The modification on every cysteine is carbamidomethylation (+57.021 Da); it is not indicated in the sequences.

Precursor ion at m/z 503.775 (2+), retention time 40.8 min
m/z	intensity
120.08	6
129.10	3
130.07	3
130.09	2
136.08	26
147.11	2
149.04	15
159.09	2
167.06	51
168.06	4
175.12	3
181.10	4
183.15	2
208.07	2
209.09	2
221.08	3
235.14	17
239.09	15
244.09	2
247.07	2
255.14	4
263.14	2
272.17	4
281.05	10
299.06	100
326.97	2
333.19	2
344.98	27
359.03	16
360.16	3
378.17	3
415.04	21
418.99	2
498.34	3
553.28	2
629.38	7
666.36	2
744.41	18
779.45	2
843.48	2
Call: YVDMLIPR
ID confidence: 0.99
Mods: none
Molecular formula: C46H75N11O12S
Intensity explained: 23%
Backbone bonds with an ion: 6 of 7
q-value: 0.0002
Explained peaks: immonium Y at 136.08, y6 at 744.41, a2 at 235.14, y5 at 629.38, y2 at 272.17, y2-NH3 at 255.14, b3 at 378.17, y1 at 175.12, y4 at 498.34, b3-H2O at 360.16, y7 at 843.48, b2 at 263.14

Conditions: Proteolysis was carried out with trypsin. Acquisition details: instrument Q Exactive, fragmentation HCD.